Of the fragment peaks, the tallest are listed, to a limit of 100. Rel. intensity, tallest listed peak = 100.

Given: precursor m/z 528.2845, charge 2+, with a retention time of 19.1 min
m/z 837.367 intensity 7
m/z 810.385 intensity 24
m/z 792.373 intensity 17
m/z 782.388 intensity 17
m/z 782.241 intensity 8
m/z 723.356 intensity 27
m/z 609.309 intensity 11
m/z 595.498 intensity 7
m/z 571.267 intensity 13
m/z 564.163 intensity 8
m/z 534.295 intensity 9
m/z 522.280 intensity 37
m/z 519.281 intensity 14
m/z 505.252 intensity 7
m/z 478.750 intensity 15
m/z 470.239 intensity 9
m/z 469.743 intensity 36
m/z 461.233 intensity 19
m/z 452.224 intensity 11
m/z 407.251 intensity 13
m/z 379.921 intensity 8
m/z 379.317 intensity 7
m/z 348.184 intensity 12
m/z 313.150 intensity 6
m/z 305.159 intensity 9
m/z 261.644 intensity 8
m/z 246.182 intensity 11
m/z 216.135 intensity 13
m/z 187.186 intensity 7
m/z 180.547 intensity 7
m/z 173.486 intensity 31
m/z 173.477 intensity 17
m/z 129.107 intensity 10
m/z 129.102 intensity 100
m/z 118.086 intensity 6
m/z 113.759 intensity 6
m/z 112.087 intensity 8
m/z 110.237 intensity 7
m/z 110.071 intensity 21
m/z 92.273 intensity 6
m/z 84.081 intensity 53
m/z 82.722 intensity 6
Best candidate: RLHDSNSKV (high, 99%)
Molecular formula: C43H74N16O15 | Calculated monoisotopic mass: 1054.5520 Da | Bonds covered: 6 of 8 | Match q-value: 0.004 | Protein: TOG array regulator of axonemal microtubules protein 1 (TOGARAM1, Q9Y4F4) | Species: Homo sapiens
Peaks accounted for: 84.08 [Imm-K-NH3] | 110.07 [Imm-H] | 112.09 [Imm-R-NH3] | 118.09 [y1] | 216.14 [internal SK] | 246.18 [y2] | 261.64 [b4^2] | 305.16 [b5^2] | 407.25 [b3] | 461.23 [b8-NH3^2] | 469.74 [b8^2] | 505.25 [b4-NH3] | 519.28 [parent-H2O^2] | 522.28 [b4] | 534.30 [y5] | 609.31 [b5] | 723.36 [b6] | 782.39 [a7] | 792.37 [b7-H2O] | 810.39 [b7]

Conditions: Sampled organism(s): Homo sapiens. Experimental condition: run type: fraction series; strain: SK-N-MC expressing HLA-A*02:01; material: cells; health: Ewing sarcoma; treatment: interferon gamma; dose: 100 IU/mL; time: 24 h; extract: HLA class I peptides (bb7.2 immunoprecipitation); fraction: 8. No protease digestion was performed before the peptides were measured. Instrument: Orbitrap Fusion (fragmentation by HCD).